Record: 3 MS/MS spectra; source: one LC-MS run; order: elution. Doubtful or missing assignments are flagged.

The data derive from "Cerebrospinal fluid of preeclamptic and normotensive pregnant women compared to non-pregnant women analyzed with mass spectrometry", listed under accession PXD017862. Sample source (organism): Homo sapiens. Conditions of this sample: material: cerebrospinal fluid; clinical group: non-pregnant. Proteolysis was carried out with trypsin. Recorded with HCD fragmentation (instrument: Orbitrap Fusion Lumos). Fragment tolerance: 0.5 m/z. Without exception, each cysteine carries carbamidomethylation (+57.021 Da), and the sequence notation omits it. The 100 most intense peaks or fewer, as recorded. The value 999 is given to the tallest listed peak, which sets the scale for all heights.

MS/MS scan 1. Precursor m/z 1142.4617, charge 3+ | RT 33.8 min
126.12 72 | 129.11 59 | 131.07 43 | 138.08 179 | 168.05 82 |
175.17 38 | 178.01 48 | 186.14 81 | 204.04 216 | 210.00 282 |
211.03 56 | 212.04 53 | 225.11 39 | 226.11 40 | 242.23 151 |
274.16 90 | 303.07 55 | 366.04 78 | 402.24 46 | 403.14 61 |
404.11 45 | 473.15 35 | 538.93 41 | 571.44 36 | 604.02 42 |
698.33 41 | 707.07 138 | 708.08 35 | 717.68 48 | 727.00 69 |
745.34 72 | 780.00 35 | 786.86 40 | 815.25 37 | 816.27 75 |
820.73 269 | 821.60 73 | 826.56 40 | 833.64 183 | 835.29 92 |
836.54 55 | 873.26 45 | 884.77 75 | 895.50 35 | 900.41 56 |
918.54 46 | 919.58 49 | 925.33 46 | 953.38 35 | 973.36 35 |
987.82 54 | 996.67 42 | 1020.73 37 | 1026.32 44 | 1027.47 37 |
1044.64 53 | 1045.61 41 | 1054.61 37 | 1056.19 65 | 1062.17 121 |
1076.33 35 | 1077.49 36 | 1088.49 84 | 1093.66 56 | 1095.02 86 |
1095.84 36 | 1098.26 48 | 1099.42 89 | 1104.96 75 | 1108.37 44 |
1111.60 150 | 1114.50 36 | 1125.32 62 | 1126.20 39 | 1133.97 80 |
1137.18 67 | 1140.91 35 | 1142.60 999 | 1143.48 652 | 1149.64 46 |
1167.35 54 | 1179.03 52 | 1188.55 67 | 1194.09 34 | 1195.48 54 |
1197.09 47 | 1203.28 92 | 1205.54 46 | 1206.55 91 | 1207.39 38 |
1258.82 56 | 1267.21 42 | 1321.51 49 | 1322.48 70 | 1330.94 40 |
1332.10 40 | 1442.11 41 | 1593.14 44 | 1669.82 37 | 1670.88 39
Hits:
1) IQCAAGYEQSEHNVCQDIDECTAGTHN[Deamidated]CR picked at isotope +1 (0.35)
2) IQCAAGYEQSEHN[Deamidated]VCQDIDECTAGTHN[Deamidated]CR (0.30)
3) IQCAAGYEQSEHNVCQ[Deamidated]DIDECTAGTHN[Deamidated]CR (0.20)
Species: Homo sapiens
Labelled peaks (best match):
y1: 175.17
b2: 242.23
b3: 402.24
b4: 473.15
y10^2: 604.02
y6: 745.34
y7: 816.27
y8-NH3: 900.41
y15^2: 919.58
y17^2: 1026.32
y27^3: 1062.17
y9: 1077.49
b10: 1108.37
y10-H2O: 1188.55
y10: 1206.55
y10+i: 1207.39
y11: 1321.51
y22^2: 1330.94

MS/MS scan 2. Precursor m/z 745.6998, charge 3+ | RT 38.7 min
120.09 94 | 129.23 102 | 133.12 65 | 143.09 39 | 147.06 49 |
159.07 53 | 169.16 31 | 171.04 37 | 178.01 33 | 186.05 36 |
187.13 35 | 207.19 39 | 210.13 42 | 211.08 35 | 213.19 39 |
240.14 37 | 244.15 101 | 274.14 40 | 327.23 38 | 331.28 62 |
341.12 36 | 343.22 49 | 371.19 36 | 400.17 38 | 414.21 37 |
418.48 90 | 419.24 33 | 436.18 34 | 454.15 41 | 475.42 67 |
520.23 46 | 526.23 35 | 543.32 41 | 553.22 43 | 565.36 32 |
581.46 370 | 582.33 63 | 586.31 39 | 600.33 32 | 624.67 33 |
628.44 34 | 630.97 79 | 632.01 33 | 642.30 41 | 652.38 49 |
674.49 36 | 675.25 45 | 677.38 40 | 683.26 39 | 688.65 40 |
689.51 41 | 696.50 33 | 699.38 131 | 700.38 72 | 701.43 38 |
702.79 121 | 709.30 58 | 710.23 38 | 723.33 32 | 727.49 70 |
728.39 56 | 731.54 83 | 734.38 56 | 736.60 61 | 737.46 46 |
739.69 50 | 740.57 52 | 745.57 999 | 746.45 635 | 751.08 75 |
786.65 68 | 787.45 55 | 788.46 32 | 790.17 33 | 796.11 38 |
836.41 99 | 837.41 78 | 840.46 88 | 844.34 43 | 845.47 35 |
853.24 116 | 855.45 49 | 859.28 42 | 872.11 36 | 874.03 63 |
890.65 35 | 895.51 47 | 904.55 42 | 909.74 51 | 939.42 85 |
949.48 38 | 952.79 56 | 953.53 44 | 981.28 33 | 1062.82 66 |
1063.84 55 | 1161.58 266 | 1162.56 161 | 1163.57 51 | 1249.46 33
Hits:
1) LGCSLNQ[Deamidated]NSVPDIHGVEAPAR (0.55)
2) LGCSLNQN[Deamidated]SVPDIHGVEAPAR (0.30)
3) LGCSLN[Deamidated]QNSVPDIHGVEAPAR (0.15)
Same sequence; the site is what is uncertain.
Species: Homo sapiens
Labelled peaks (best match):
a2: 143.09
b2: 171.04
b3: 331.28
y3: 343.22
b4-H2O: 400.17
y4: 414.21
y5: 543.32
y11^2: 581.46
b11^2: 586.31
y12^2: 630.97
y6: 642.30
y13^2: 674.49
y7: 699.38
y14^2: 731.54
y15^2: 796.11
y8: 836.41
y16^2: 853.24
y17^2: 909.74
y9: 949.48
y11: 1161.58
y11+i: 1162.56

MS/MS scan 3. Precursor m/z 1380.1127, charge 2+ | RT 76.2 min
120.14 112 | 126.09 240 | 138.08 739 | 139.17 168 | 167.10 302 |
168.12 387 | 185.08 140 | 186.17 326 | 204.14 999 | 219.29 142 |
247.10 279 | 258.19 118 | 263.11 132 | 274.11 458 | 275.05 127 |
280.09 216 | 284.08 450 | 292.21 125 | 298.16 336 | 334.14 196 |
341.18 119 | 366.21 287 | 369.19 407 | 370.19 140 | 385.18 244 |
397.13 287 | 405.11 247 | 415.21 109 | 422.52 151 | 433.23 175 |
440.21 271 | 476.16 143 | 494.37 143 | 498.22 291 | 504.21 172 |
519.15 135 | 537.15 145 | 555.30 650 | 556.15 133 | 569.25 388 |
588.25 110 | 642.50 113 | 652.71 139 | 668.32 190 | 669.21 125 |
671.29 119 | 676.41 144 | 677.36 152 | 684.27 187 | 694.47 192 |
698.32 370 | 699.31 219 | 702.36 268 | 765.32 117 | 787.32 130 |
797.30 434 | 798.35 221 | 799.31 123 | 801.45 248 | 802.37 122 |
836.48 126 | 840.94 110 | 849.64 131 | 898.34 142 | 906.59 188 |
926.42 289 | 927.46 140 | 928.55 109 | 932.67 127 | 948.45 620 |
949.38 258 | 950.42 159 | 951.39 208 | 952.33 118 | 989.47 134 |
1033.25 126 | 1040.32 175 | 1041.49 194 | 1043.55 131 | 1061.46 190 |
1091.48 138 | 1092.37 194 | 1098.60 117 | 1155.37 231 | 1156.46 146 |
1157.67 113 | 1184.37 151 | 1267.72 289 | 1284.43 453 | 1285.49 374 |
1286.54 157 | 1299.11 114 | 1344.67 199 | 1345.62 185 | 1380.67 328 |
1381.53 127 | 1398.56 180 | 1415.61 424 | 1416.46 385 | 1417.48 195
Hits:
1) SHCIAEVENDEMPADLPSLAADFVE (0.99)
Elemental formula: C117H179N29O44S2 | Explained intensity: 31% | Bond coverage: 13 of 24 | Species: Homo sapiens | Cleavage: one end was not made by the enzyme
Labelled peaks:
immonium F: 120.14
y2: 247.10
b3: 385.18
b4: 498.22
b5: 569.25
b6: 698.32
b6+i: 699.31
b7: 797.30
b7+i: 798.35
b8: 926.42
b8+i: 927.46
y9: 948.45
y9+i: 949.38
b9: 1040.32
y10-H2O: 1043.55
y10: 1061.46
b10: 1155.37
b10+i: 1156.46
b11: 1284.43
b11+i: 1285.49
y13: 1344.67
y13+i: 1345.62
b12-NH3: 1398.56
b12: 1415.61
b12+i: 1416.46